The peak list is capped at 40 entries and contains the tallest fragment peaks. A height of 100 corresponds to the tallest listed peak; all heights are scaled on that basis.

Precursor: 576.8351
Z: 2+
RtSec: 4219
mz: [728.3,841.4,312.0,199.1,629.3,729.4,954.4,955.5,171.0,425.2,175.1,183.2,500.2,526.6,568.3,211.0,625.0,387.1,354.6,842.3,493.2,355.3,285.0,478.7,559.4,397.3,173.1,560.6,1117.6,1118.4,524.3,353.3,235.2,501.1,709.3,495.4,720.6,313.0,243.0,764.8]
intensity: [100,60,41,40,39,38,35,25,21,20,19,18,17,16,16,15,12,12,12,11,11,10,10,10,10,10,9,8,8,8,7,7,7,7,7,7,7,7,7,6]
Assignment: TPLIVEIPDR - 99%
Modifications: none | Formula: C52H89N13O16 | Monoisotopic mass: 1151.6550 Da | Precursor mass error: +0.5 ppm | Bonds covered: 8 of 9 | Protein's organism: Filifactor alocis
What each peak is:
- 171.0: a2
- 175.1: y1
- 199.1: b2
- 312.0: b3
- 387.1: y3
- 397.3: a4
- 425.2: b4
- 500.2: y4
- 501.1: y4 13C
- 524.3: b5
- 526.6: y9^2
- 629.3: y5
- 728.3: y6
- 729.4: y6 13C
- 841.4: y7
- 842.3: y7 13C
- 954.4: y8
- 955.5: y8 13C

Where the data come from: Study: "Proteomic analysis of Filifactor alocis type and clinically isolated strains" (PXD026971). Taxonomy: Filifactor alocis. The study compares the whole proteomes of a Filifactor alocis reference strain and nine clinical oral isolates by label-free quantification, in triplicate cultures per strain. Strains carrying the RTX toxin gene ftxA are compared with strains lacking it. Sample conditions: material: cells; medium: fastidious anaerobe agar; time: 3 days; extract: tryptic digest (PreOmics iST). Enzymatic digestion was performed using trypsin. Instrument: Orbitrap Fusion; fragmentation: HCD. Fragment tolerance: 0.5 m/z.